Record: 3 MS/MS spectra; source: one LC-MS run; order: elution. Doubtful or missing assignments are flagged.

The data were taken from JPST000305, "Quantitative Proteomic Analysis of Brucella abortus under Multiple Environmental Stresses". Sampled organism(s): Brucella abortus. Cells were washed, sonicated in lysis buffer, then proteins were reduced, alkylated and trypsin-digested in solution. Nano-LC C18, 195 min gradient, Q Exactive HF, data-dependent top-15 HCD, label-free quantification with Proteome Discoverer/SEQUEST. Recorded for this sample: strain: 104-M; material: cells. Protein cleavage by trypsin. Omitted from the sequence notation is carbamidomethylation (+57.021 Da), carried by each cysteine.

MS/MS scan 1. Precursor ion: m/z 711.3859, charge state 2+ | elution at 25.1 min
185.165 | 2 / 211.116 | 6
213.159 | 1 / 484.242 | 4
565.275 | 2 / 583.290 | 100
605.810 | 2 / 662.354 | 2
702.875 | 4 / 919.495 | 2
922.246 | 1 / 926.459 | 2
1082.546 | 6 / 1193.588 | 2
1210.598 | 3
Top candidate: no confident match

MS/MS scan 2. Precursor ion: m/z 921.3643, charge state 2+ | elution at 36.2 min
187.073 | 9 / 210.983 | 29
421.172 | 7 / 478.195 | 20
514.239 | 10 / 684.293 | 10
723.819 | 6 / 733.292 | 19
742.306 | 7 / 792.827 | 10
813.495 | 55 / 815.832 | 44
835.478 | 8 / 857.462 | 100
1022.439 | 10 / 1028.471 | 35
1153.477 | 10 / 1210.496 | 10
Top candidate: unidentified

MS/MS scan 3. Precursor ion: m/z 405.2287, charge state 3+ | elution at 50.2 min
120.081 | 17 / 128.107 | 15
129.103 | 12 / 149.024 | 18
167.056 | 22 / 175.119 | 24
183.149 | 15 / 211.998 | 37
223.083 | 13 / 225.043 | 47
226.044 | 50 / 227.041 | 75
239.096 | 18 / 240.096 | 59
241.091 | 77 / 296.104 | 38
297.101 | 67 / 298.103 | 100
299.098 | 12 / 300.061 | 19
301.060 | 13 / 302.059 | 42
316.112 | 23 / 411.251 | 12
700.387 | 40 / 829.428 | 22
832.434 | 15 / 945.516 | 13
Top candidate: VTALEAAFHVR
Estimated probability: 75%
Annotation: 120.081 is F immonium; 175.119 is y1+; 411.251 is y3+; 700.387 is y6+; 829.428 is y7+